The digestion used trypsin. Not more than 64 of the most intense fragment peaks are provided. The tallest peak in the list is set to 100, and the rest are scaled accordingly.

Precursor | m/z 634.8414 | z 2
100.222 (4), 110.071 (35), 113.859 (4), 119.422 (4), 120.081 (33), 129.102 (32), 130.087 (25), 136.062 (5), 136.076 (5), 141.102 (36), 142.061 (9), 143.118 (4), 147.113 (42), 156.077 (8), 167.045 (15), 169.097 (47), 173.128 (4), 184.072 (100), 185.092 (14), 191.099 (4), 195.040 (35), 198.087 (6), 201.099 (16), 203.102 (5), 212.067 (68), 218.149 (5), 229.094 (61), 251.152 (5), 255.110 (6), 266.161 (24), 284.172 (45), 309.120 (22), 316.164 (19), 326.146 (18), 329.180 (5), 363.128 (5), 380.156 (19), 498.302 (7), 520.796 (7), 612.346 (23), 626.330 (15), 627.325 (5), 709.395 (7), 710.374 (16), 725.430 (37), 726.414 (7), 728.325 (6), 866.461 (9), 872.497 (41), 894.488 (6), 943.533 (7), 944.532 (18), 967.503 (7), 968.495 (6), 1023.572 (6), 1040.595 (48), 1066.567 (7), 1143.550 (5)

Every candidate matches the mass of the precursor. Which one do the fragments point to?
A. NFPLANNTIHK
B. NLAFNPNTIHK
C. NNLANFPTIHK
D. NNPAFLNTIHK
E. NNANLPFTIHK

D, i.e. NNPAFLNTIHK. Totals of matched b and y ions: 4 for A, 5 for B, 6 for C, 11 for D and 6 for E.

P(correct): 0.99
Peak identities: 110.071 (immonium H), 120.081 (immonium F), 129.102 (y1-H2O), 130.087 (y1-NH3), 141.102 (int PA-CO), 147.113 (y1), 169.097 (int PA), 201.099 (a2), 212.067 (b2-NH3), 229.094 (b2), 251.152 (int IH), 266.161 (y2-H2O), 284.172 (y2), 309.120 (b3-NH3), 316.164 (int PAF), 326.146 (b3), 329.180 (int LNT), 380.156 (b4-NH3), 498.302 (y4), 520.796 (y9^2), 612.346 (y5), 626.330 (precursor-NH3^2), 725.430 (y6), 872.497 (y7), 943.533 (y8), 967.503 (b9-H2O), 968.495 (b9-NH3), 1023.572 (y9-NH3), 1040.595 (y9)